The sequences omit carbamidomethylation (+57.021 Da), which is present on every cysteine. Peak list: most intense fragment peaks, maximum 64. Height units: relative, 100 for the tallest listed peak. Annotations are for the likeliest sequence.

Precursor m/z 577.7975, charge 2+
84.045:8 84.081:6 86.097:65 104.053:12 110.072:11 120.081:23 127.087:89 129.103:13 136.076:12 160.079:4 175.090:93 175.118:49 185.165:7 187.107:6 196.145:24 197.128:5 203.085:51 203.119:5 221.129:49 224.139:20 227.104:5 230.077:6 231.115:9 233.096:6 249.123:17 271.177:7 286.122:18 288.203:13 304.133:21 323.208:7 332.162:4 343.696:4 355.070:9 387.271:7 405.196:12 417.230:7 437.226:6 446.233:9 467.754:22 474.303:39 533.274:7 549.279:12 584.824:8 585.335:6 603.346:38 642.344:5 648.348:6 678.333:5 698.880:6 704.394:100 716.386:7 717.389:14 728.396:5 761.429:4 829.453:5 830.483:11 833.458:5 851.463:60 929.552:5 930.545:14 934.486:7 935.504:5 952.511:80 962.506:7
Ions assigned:
175.12 y1 +R
288.20 y2 +I
387.27 y3 +V
474.30 y4 +S
603.35 y5 +E
704.39 y6 +T
851.46 y7 +F
952.51 y8 +T
203.09 b2 +AM
304.13 b3 +T
271.18 y2-NH3
585.34 y5-H2O
343.70 y6-H2O^2
833.46 y7-H2O
417.23 y7-H2O^2
467.75 y8-H2O^2
533.27 y9-H2O^2
286.12 b3-H2O
175.09 a2
187.11 SV internal
221.13 TF-CO internal
233.10 MT internal
249.12 TF internal
84.05 E-H2O immonium
86.10 L/I immonium
104.05 M immonium
120.08 F immonium
Assignment: AMTFTESVIR
Reliability: 99%
Mods: none
Chemical formula: C50H83N13O16S
Theoretical neutral mass: 1153.5801 Da
Error: +0.3 ppm
Intensity explained: 68%
Protein's organism: Frankia alni
Order not shown by the fragments: A1-M2

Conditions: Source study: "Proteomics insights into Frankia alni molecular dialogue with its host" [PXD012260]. The origin of the sample is Frankia alni ACN14a. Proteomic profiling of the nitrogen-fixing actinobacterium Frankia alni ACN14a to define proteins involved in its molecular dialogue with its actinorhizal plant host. Protease: trypsin. The measurements were made on Q Exactive.